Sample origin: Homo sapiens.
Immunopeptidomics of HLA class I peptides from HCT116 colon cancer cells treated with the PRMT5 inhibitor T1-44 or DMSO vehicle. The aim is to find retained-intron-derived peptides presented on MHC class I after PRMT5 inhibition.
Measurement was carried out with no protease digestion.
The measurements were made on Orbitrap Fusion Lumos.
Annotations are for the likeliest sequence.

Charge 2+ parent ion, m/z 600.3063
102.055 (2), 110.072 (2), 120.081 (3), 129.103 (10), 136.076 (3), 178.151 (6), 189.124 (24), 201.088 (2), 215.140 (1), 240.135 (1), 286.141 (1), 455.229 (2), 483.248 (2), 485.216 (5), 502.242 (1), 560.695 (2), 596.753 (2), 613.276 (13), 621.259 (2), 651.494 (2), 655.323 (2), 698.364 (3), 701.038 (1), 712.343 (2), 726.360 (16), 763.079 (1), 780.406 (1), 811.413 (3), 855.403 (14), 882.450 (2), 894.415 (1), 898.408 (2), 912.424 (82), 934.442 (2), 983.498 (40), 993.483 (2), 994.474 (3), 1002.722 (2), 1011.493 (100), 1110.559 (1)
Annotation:
* 189.124 = y2 +VA
* 201.088 = b2 +AE
* 485.216 = b4 +FH
* 613.276 = b5 +Q
* 726.360 = b6 +I
* 855.403 = b7 +E
* 912.424 = b8 +G
* 1011.493 = b9 +V
* 1110.559 = b10 +V
* 894.415 = b8-H2O
* 993.483 = b9-H2O
* 994.474 = b9-NH3
* 698.364 = a6
* 983.498 = a9
* 286.141 = int. EGV
* 102.055 = E immonium
* 110.072 = H immonium
* 120.081 = F immonium
Matches:
1. AEFHQIEGVVA: almost certain, 99%
Monoisotopic mass: 1198.5982 Da
Precursor mass error: -0.2 ppm
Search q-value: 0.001
Organism: Homo sapiens
Precursor neutral mass: 1198.598 Da